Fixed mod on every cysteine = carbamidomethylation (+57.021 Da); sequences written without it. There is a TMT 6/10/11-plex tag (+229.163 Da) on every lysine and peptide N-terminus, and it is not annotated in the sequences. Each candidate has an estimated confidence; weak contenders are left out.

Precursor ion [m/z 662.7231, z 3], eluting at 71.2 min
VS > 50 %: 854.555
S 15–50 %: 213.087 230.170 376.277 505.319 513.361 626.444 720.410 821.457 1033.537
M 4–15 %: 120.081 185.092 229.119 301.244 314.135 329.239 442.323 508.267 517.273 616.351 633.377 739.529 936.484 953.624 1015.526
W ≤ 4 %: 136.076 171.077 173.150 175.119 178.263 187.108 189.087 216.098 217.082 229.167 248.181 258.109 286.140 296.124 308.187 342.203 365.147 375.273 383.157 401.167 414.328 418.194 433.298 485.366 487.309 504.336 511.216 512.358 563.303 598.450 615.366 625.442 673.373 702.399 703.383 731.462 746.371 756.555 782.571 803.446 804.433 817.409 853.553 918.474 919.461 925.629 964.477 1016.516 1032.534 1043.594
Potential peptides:
* VLALLDVPDTSQEK: near certain, 99%
Modified residues: only the fixed ones; Formula: C83[13C]8H154N18[15N]2O28; Calculated monoisotopic mass: 1985.1451 Da; Mass error: +1.2 ppm; Matched intensity: 90%; Backbone bonds with an ion: 13 of 13; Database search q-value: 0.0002; Residues the ladder does not order: none
Peak assignments:
171.08 int(TS-H2O)
185.09 int(PD-CO)
189.09 int(TS)
213.09 int(PD)
216.10 int(SQ)
217.08 int(DT)
229.12 int(LD)
230.17 whole tag
258.11 int(QE)
296.12 int(PDT-H2O)
301.24 a1
308.19 y3-H2O(2+)
314.14 int(PDT)
329.24 b1
342.20 int(LLD)
376.28 y1
401.17 int(PDTS)
414.33 a2
442.32 b2
485.37 a3
487.31 y2-H2O
505.32 y2
508.27 y7-H2O(2+)
513.36 b3
517.27 y7(2+)
598.45 a4
615.37 y3-H2O
616.35 y3-NH3
626.44 b4
633.38 y3
702.40 y4-H2O
703.38 y4-NH3
720.41 y4
739.53 b5
803.45 y5-H2O
804.43 y5-NH3
821.46 y5
854.56 b6
918.47 y6-H2O
919.46 y6-NH3
925.63 a7
936.48 y6
953.62 b7
1015.53 y7-H2O
1016.52 y7-NH3
1033.54 y7

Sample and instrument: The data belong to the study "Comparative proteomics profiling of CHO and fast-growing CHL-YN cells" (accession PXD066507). Sample origin: Cricetulus griseus. Sample details: tmt channels: CHO-K1-IgG cells, CHL-YN-IgG cells, lung tissue (triplicates); fraction: 12. Proteolysis was carried out with trypsin. Spectra from Orbitrap Fusion Lumos, fragmentation method HCD.